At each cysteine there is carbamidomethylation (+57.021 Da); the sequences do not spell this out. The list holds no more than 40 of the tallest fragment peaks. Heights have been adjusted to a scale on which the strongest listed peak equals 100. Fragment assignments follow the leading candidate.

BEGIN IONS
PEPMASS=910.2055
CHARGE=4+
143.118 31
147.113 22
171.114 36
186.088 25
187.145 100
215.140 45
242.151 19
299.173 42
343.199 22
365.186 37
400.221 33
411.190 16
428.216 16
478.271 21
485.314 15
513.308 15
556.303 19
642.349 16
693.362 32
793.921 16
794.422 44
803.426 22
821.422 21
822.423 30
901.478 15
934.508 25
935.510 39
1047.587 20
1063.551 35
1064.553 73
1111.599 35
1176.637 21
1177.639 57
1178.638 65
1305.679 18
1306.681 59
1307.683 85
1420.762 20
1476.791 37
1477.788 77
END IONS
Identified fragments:
a2	143.118
b2	171.114
b3	242.151
b4	299.173
y9++	556.303
y9	1111.599
Best match: VAAGVLCELAQDKEAADAIDAEGASAPLM[Oxidation]ELLHSR, probability 0.60; alternatively anything else, probability 0.40

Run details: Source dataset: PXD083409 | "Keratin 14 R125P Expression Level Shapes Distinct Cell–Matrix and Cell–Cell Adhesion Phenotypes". The sample analysed here came from Homo sapiens. The sample: material: integrin adhesion complexes from keratinocytes; time: 72 h culture; extract: DTBP-crosslinked integrin adhesion complex isolation, in-gel trypsin digestion. The digesting enzyme was trypsin. Instrument used: Q Exactive HF.